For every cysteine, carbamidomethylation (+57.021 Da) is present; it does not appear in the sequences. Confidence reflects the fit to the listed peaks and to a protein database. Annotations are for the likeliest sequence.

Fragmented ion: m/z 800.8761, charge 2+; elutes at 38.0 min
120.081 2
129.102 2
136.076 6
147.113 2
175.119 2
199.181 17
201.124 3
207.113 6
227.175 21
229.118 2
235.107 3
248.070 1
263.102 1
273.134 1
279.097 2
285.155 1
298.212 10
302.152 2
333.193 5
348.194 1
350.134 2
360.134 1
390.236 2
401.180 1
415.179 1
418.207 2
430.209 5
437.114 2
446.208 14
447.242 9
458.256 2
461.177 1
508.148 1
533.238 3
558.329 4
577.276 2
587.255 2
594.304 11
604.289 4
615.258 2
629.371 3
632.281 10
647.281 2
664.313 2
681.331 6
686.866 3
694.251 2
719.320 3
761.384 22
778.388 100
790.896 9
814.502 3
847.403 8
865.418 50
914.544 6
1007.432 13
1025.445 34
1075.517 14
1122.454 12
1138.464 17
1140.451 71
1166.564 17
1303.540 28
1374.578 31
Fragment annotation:
y1: 147.11
y2: 333.19
y4: 594.30
y5: 681.33
y6: 778.39
y7: 865.42
y8: 1025.45
y10: 1303.54
y11: 1374.58
b2: 227.18
b3: 298.21
y1-H2O: 129.10
y3-NH3: 430.21
y4-NH3: 577.28
y5-NH3: 664.31
y7-H2O: 847.40
y9-H2O: 1122.45
a2: 199.18
AY-CO internal: 207.11
AY internal: 235.11
CS internal: 248.07
YN[Deamidated] internal: 279.10
LAY internal: 348.19
AYN[Deamidated] internal: 350.13
PSFNW internal: 632.28
immonium F: 120.08
immonium Y: 136.08
Candidate peptides:
#1 LLAYN[Deamidated]CSPSFNWK (95%)
Chemical formula: C74H105N17O21S
Calculated mass: 1599.7392 Da
Mass error: -0.9 ppm
From protein: Isocitrate lyase (PPAR00522_LOCUS6381, A0A7S0YDB3)
Position in protein: 71-83
Order not fixed by the main ion series: Y4-N5, F10-N11

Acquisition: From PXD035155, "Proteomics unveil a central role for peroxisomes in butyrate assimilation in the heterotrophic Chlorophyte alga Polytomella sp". The sample analysed here came from Polytomella sp. SAG 198.80. The sample: strain: SAG 198.80; material: cells; medium: HBP medium with butyrate (1 gC/L); time: exponential growth phase. The sample was digested using trypsin. Tandem mass spectra were obtained on Q Exactive HF.